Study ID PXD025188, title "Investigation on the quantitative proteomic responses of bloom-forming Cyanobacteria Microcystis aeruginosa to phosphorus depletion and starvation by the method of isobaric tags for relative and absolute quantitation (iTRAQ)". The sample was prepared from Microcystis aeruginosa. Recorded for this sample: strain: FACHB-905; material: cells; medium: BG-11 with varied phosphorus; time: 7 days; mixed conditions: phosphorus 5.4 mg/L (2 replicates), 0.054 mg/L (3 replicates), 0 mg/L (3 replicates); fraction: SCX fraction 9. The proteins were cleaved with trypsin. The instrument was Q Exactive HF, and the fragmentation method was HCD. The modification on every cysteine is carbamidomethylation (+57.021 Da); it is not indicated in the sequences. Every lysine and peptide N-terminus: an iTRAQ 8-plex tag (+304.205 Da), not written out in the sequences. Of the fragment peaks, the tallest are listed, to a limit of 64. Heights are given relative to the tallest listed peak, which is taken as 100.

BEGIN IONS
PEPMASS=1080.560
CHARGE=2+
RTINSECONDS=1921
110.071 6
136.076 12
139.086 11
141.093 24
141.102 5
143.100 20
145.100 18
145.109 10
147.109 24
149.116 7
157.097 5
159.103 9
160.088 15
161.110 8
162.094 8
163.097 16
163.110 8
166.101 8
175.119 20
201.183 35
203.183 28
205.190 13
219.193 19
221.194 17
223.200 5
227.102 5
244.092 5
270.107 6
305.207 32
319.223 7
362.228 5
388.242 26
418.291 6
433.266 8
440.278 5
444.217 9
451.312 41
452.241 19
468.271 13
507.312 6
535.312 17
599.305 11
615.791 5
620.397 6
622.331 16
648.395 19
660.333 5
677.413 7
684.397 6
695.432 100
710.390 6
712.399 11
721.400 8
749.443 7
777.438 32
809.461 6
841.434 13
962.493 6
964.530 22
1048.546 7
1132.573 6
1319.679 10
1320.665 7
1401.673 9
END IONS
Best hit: M[+15.9949]FIEPEEPGDPFK, 0.99
Bond coverage: 7 of 12
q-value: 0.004
From protein: Putative peroxiredoxin (MAE_62780, B0JLA1)
Residues: 140-152
Species: Microcystis aeruginosa
Precursor neutral mass: 2159.105 Da
Residues whose order the peaks leave open: P5-E7, P8-D10, P11-F12
Peak assignments:
270.107 → int PGD
305.207 → tag ion
451.312 → y1
452.241 → b1
535.312 → b2-CH4SO
599.305 → b2
648.395 → b3-CH4SO
660.333 → y9 2+
684.397 → a3
695.432 → y3
712.399 → b3
777.438 → b4-CH4SO
841.434 → b4
964.530 → y6
1048.546 → precursor-CH4SO 2+
1132.573 → b7-CH4SO
1319.679 → y9
1401.673 → b10-CH4SO